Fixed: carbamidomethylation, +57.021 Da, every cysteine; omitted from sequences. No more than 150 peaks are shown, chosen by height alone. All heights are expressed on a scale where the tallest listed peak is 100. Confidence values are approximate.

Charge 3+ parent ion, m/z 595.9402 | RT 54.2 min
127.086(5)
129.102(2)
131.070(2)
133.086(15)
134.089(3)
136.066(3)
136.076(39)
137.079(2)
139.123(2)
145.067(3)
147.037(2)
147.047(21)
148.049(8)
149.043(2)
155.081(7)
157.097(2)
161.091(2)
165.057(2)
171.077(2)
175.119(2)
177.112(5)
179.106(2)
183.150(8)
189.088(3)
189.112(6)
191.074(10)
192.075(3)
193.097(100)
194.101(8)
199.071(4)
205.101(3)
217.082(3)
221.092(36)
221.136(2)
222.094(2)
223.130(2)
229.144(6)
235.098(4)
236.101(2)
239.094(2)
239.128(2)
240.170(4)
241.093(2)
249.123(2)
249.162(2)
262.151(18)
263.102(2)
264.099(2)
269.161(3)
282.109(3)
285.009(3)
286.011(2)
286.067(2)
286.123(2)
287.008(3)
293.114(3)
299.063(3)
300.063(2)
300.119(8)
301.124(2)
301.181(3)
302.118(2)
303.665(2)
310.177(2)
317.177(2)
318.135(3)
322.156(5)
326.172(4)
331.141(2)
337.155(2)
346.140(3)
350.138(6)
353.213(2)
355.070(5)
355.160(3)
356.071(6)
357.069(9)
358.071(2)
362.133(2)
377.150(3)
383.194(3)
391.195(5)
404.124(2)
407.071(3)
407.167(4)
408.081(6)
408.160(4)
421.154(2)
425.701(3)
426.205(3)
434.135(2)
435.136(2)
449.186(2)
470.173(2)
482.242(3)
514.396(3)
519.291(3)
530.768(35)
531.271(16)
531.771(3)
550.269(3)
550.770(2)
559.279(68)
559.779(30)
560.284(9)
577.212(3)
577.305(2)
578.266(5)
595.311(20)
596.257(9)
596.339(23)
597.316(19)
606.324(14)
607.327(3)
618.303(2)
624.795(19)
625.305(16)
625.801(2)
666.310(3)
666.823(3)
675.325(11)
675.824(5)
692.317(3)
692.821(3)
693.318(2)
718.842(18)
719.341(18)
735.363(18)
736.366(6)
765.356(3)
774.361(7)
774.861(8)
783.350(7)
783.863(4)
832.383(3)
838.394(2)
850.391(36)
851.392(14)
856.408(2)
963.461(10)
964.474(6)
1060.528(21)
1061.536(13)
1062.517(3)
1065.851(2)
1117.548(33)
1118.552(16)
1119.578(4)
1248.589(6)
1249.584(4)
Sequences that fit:
#1 GYESTMGPIDESKESR, 99%
Modifications: none; Calculated mass: 1784.7887 Da; Error: +5.6 ppm; Matched intensity: 63%; Backbone bonds with an ion: 14 of 15; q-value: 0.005; Neutral mass: 1784.799 Da; Order not fixed by the main ion series: G1-Y2
Annotated peaks: 193.097 a2+; 559.279 y10++; 136.076 imm Y; 850.391 y7+; 221.092 b2+; 530.768 y9++; 1117.548 y10+; 559.779 y10++ iso1; 1060.528 y9+; 624.795 y11++; 735.363 y6+; 262.151 y2+; 718.842 y13++; 719.341 y13++ iso1; 1118.552 y10+ iso1; 531.271 y9++ iso1; 851.392 y7+ iso1; 606.324 y5+; 1061.536 y9+ iso1; 675.325 y12++; 560.284 y10++ iso2; 194.101 a2+ iso1; 774.861 y14-H2O++ iso1; 155.081 internal GP; 774.361 y14-H2O++; 736.366 y6+ iso1; 350.138 b3+; 1248.589 y11+; 391.195 y3+; 127.086 internal GP-CO; 675.824 y12++ iso1; 1249.584 y11+ iso1; 326.172 internal PID; 199.071 internal ES-H2O; 531.771 y9++ iso2; 519.291 y4+; 607.327 y5+ iso1; 217.082 internal ES; 550.269 y10-H2O++; 189.088 internal ST; 425.701 y7++; 383.194 internal GPID; 482.242 y8++; 293.114 internal YE; 377.150 internal STMG; 832.383 y7-H2O+; 222.094 b2+ iso1; 175.119 y1+; 550.770 y10-H2O++ iso1; 137.079 imm Y iso1; 286.123 internal MGP; 161.091 internal ST-CO; 171.077 internal ST-H2O; 303.665 y5++

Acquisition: Enzyme: trypsin. The measurements used Q Exactive as the mass spectrometer and HCD for fragmentation.